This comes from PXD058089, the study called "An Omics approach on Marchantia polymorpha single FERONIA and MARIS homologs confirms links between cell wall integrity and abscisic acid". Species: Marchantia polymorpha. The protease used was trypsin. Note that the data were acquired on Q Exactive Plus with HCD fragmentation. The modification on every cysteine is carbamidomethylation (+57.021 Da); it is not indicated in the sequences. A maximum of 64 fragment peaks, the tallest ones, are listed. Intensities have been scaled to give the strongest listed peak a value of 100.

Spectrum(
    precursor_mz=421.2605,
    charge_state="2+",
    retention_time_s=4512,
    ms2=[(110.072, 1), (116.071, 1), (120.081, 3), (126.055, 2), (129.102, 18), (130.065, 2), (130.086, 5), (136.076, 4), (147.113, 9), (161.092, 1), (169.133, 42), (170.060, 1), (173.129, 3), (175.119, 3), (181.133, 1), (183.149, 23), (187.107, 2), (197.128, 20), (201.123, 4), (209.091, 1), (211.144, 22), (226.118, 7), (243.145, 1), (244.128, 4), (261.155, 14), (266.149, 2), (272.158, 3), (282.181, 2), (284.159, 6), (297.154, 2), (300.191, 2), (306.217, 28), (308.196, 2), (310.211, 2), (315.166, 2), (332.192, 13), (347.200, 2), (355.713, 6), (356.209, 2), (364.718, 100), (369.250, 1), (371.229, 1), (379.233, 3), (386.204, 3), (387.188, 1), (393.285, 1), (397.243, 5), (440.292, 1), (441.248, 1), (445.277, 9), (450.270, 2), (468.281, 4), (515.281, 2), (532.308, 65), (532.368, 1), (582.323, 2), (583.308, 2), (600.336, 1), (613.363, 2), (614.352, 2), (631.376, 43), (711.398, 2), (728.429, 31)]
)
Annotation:
129.10 y1-H2O
130.09 y1-NH3
147.11 y1
169.13 PV-CO internal
173.13 SI-CO internal
183.15 a2
187.11 y2-NH3
197.13 PV internal
201.12 SI internal
211.14 b2
266.15 PVS-H2O internal
282.18 VSI-H2O internal
284.16 PVS internal
300.19 VSI internal
310.21 b3
315.17 y3-NH3
332.19 y3
355.71 y7-H2O(2+)
356.21 y7-NH3(2+)
364.72 y7(2+)
369.25 a4
379.23 b4-H2O
386.20 SIQG internal
397.24 b4
445.28 y4
515.28 y5-NH3
532.31 y5
582.32 PVSIQG internal
613.36 y6-H2O
614.35 y6-NH3
631.38 y6
711.40 y7-NH3
728.43 y7
Rank 1: IPVSIQGK (0.50); else IPVISQGK (0.25)
Observed mass: 840.506 Da